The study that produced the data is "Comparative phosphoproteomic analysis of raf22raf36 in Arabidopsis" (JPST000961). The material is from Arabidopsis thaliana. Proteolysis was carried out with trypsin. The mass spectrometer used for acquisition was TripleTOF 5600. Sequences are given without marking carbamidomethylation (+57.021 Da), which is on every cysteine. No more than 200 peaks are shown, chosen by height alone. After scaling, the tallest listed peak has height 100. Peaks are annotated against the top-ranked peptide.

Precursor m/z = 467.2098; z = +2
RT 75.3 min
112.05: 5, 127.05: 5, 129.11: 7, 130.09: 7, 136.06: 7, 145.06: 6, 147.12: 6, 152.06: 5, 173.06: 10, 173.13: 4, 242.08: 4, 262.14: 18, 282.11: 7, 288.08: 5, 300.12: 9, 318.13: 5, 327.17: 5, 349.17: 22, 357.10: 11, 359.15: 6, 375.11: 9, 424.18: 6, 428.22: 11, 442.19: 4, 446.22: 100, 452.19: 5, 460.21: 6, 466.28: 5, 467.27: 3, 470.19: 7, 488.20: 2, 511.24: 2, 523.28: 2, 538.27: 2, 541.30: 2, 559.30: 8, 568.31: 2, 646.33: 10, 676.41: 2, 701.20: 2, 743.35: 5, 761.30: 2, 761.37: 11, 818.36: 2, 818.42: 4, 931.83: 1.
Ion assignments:
mz,ion
446.22,y4
349.17,y3
262.14,y2
428.22,y4-18
357.10,b4-18
761.37,y7
173.06,b2
646.33,y6
375.11,b4
559.30,y5
470.19,b5-18
130.09,y1-17
460.21,a5
145.06,a2
288.08,b3
743.35,y7-18
488.20,b5
541.30,y5-18
Potential peptides:
1. N[Deamidated]GDSIPSDK [confident, 98%]
Elemental formula: C37H60N10O18; Calculated mass: 932.4087 Da; Precursor mass error: -3.9 ppm; Share of listed intensity explained: 68%; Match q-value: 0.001; Neutral mass: 932.405 Da; Residues whose order the peaks leave open: N1-G2, D8-K9